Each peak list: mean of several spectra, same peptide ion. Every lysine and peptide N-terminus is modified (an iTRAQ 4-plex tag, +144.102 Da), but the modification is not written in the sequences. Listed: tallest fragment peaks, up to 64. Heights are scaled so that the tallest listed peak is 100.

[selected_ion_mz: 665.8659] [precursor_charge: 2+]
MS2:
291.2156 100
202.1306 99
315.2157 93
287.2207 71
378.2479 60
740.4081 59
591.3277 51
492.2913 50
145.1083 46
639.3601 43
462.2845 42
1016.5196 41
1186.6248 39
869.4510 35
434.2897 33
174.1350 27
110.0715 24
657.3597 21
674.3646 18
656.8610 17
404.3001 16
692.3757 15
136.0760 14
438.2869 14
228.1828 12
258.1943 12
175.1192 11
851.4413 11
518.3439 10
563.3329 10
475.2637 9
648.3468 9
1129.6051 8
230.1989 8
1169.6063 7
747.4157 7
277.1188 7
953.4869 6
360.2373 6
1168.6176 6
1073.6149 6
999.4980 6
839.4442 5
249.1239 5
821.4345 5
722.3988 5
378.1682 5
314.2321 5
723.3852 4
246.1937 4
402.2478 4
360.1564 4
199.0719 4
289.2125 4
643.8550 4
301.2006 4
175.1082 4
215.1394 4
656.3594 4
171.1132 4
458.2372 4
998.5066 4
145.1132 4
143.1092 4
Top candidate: GIFETFNSK [confident]
Mods: only the fixed ones | Explained intensity: 80% | Cleavages seen: 8 of 8 | Residues whose order the peaks leave open: none
Peak labels: 145.1083 (intact tag); 174.1350 (a(1)); 202.1306 (b(1)); 249.1239 (TF internal); 277.1188 (FE internal); 287.2207 (a(2)); 291.2156 (y(1)); 315.2157 (b(2)); 360.1564 (FET-H2O internal); 360.2373 (y(2)-H2O); 378.1682 (FET internal); 378.2479 (y(2)); 434.2897 (a(3)); 462.2845 (b(3)); 475.2637 (y(3)-NH3); 492.2913 (y(3)); 563.3329 (a(4)); 591.3277 (b(4)); 639.3601 (y(4)); 656.8610 (prec-H2O(2+)); 657.3597 (prec-NH3(2+)); 674.3646 (b(5)-H2O); 692.3757 (b(5)); 722.3988 (y(5)-H2O); 723.3852 (y(5)-NH3); 740.4081 (y(5)); 821.4345 (b(6)-H2O); 839.4442 (b(6)); 851.4413 (y(6)-H2O); 869.4510 (y(6)); 953.4869 (b(7)); 998.5066 (y(7)-H2O); 999.4980 (y(7)-NH3); 1016.5196 (y(7)); 1129.6051 (y(8))

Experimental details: Derived from Plasmodium falciparum. Fragmentation type: HCD.